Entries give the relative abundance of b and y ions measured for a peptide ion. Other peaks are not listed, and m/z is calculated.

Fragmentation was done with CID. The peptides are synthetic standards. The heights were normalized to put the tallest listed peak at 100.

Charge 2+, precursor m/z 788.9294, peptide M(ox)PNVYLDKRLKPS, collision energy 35
245.095	1	b2
331.198	2	y3
359.138	3	b3
422.256	1	y7^2
444.282	1	y4
458.207	7	b4
489.242	1	b8^2
560.330	2	y9^2
567.292	4	b9^2
600.383	7	y5
609.864	6	y10^2
621.270	3	b5
623.834	3	b10^2
666.885	21	y11^2
687.882	100	b11^2
715.412	4	y12^2
728.478	47	y6
734.354	16	b6
736.408	6	b12^2
843.505	7	y7
849.381	18	b7
956.589	9	y8
977.476	1	b8
1119.652	20	y9
1133.577	2	b9
1218.720	8	y10
1246.661	2	b10
1332.763	2	y11
1374.756	8	b11
1429.816	1	y12
1471.809	1	b12

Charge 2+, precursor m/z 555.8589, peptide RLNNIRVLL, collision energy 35
245.186	9	y2
249.643	1	b4^2
270.192	3	b2
306.185	3	b5^2
307.223	1	y5^2
344.254	2	y3
364.245	1	y6^2
384.235	56	b3
421.266	1	y7^2
433.770	19	b7^2
477.808	2	y8^2
490.312	100	b8^2
498.278	24	b4
611.362	9	b5
613.440	6	y5
727.482	4	y6
767.464	2	b6
841.525	12	y7
866.532	1	b7
954.609	15	y8
979.616	3	b8

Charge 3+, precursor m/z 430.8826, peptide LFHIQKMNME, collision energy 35
148.060	19	y1
199.613	1	b3^2
256.155	1	b4^2
261.160	3	b2
279.101	5	y2
320.184	2	b5^2
384.232	1	b6^2
390.673	1	y6^2
393.144	1	y3
398.219	12	b3
447.215	4	y7^2
449.752	2	b7^2
506.773	13	b8^2
511.303	5	b4
515.744	19	y8^2
524.184	2	y4
572.294	89	b9^2
589.278	100	y9^2
639.361	13	b5
652.279	5	y5
767.456	1	b6
780.338	2	y6
893.422	2	y7
898.497	1	b7
1012.540	1	b8
1030.481	1	y8